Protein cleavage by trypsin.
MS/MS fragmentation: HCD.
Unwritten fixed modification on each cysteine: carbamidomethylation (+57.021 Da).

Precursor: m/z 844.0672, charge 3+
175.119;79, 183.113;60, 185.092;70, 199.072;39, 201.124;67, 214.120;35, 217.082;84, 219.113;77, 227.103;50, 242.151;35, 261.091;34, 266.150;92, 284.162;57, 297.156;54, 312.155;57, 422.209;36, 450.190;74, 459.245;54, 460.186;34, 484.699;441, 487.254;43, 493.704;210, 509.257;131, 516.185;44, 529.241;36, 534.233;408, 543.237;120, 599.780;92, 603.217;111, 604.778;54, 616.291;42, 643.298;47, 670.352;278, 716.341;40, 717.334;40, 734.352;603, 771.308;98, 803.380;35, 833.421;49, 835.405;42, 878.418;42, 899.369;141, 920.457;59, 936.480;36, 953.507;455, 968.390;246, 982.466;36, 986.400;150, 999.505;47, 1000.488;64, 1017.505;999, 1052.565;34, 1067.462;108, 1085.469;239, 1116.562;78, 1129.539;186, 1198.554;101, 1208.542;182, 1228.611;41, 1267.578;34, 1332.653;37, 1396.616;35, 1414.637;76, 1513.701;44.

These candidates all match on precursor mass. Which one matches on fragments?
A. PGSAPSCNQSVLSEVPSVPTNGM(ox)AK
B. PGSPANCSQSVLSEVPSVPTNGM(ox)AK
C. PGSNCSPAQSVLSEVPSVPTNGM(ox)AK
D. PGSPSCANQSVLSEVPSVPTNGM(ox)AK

Candidate C, PGSNCSPAQSVLSEVPSVPTNGM(ox)AK.

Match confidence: 99%
Interpreted peaks:
internal SP 185.09
internal SE-H2O 199.07
y2-NH3 201.12
a3 214.12
internal SE 217.08
internal VPS-H2O 266.15
internal VPS 284.16
internal PAQ 297.16
y4 422.21
y10^2 509.26
b5 516.19
b6 603.22
y7-CH4SO 670.35
y7-H2O 716.34
y7-NH3 717.33
y7 734.35
b8 771.31
y8 833.42
b9 899.37
y9 920.46
y10-CH4SO 953.51
b10-H2O 968.39
b10 986.40
y10-H2O 999.51
y10-NH3 1000.49
y10 1017.51
b11-H2O 1067.46
b11 1085.47
y11 1116.56
b12 1198.55
b13-H2O 1267.58
y13 1332.65
b14-H2O 1396.62
b14 1414.64
b15 1513.70